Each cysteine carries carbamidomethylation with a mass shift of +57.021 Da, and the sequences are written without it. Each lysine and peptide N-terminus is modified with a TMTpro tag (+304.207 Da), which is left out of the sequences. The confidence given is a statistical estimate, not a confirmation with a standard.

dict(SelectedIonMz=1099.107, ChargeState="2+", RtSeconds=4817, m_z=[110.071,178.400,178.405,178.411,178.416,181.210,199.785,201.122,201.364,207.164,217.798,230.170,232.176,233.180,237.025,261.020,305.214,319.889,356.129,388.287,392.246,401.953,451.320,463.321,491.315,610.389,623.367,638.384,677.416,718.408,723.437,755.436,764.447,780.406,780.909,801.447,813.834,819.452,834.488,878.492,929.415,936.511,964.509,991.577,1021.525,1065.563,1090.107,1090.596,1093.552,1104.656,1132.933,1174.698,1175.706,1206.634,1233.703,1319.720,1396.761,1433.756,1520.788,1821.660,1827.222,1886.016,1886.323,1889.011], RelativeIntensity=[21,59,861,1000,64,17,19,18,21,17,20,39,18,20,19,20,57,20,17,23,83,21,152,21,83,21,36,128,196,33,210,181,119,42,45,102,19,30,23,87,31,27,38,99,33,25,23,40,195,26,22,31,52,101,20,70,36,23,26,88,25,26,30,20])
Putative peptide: SVFYYEILNSPEK
ID confidence: firm, 99%
Other possibilities: -
PTMs: only the fixed ones
Monoisotopic mass: 2196.1964 Da
Backbone bonds with an ion: 11 of 12
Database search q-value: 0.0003
Order taken from the database: P11-E12
Matched peaks:
y3	677.416
b6	1093.552
y1	451.320
b3	638.384
y4	764.447
b4	801.447
b7	1206.634
y6	991.577
y5	878.492
b2	491.315
b1	392.246
b8	1319.720
whole tag	305.214
prec-NH3^2+	1090.596
b5	964.509
y9	1396.761
a5	936.511
y7	1104.656
b10	1520.788
a6	1065.563
b9	1433.756
prec-H2O^2+	1090.107
a3	610.389
a2	463.321
y8	1233.703

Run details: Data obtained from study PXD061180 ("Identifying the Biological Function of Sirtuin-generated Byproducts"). The sample comes from Homo sapiens. Sample details: strain: HCT116; material: cell lysate; extract: soluble fraction after 48-58 °C heat gradient; multiplexed treatments: water control, O-acetyl-ADP-ribose, ADP-ribose, nicotinamide, NAD, AMP (1 mM each). The peptides come from proteins digested with trypsin. Which instrument and fragmentation? Orbitrap Fusion Lumos and HCD.